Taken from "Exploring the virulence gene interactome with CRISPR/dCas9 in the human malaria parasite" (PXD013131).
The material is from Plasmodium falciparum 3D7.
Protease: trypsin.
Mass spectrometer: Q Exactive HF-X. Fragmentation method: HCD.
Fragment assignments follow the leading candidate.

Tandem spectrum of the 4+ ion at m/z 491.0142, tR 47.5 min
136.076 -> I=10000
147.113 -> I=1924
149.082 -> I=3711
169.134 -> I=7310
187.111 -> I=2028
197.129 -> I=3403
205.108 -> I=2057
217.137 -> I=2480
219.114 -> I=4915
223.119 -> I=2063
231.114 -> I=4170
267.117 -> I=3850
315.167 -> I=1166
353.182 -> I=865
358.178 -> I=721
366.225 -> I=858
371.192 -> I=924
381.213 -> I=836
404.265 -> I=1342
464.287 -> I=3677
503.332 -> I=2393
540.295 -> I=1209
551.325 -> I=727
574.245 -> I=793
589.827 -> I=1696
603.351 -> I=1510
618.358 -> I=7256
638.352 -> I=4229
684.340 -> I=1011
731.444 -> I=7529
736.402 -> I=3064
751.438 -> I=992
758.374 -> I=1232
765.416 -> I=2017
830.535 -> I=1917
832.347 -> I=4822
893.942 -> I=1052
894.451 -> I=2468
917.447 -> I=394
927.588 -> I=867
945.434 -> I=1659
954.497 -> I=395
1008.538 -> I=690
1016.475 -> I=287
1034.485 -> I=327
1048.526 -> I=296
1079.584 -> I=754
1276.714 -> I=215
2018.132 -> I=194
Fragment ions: y1 147.11, y3 404.27, y4 503.33, y5 618.36, y6 731.44, y6(2+) 366.23, y8(2+) 464.29, b9 1034.49, b7-18 832.35, b8-18 945.43, b9-18 1016.48
Assignment: EFSENKDIAPVIDVTRK
Assignment confidence: 90%
Alternatives: none found
Modifications: none; Precursor mass error: +0.6 ppm; Matched intensity: 29%; Cleavages seen: 6 of 16; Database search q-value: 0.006; Source protein: 60S ribosomal protein L27a, putative (PF3D7_0618300, C6KT23); Position in protein: 89-105; Organism: Plasmodium falciparum; Observed mass: 1960.028 Da; Stretches of unproven order: E1-A9, P10-V11, T15-R16